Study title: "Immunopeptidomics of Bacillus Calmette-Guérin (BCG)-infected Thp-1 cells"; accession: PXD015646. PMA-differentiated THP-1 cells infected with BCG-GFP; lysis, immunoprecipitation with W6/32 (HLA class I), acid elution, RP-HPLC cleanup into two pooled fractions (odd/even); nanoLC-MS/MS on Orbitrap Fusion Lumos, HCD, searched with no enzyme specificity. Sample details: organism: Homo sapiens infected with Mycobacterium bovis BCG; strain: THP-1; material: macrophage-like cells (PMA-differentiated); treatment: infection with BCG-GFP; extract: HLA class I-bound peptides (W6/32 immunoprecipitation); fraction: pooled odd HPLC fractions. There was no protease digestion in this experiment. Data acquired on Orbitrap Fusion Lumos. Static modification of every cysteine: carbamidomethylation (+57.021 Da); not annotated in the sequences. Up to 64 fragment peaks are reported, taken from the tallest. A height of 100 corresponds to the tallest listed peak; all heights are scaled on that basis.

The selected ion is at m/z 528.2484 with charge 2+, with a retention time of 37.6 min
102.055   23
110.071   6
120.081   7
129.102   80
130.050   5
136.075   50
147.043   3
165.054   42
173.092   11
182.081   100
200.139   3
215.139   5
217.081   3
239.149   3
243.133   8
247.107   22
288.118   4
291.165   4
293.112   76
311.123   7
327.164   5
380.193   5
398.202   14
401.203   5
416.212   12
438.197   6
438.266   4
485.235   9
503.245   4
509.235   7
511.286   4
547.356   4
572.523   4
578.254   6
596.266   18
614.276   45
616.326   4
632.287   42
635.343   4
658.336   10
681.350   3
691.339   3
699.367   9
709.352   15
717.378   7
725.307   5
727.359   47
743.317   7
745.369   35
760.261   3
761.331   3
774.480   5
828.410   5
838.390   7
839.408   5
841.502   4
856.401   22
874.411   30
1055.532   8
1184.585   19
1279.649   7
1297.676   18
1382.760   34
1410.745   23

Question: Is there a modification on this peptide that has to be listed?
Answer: No.

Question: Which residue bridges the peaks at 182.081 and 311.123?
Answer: The distance between the peaks is 129.042, which fits the residue mass of glutamate (E), 129.043.

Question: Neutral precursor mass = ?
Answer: The neutral mass is 1054.482 Da, from (m/z − 1.00728) × 2.

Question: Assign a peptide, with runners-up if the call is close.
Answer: ESKASEIEY - almost certain

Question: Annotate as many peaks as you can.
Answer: y1 +Y at 182.081, y2 +E at 311.123, y7 at 839.408, b2 +ES at 217.081, b4 +KA at 416.212, b5 +S at 503.245, b6 +E at 632.287, b7 +I at 745.369, b8 +E at 874.411, y2-18 at 293.112, b3-18 at 327.164, b4-18 at 398.202, b5-18 at 485.235, b6-18 at 614.276, b7-18 at 727.359, b8-18 at 856.401, a1 at 102.055, a7 at 717.378, KA internal at 200.139, EI-28 internal at 215.139, EI internal at 243.133, ASE internal at 288.118, ASEI internal at 401.203, imm(Y) at 136.075

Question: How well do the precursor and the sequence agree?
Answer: By calculation the m/z is 528.2482, which means an error of +0.4 ppm.

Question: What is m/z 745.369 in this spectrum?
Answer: The peak at m/z 745.369 is the ion b7, which here means the first 7 residues (ESKASEI), charge 1+.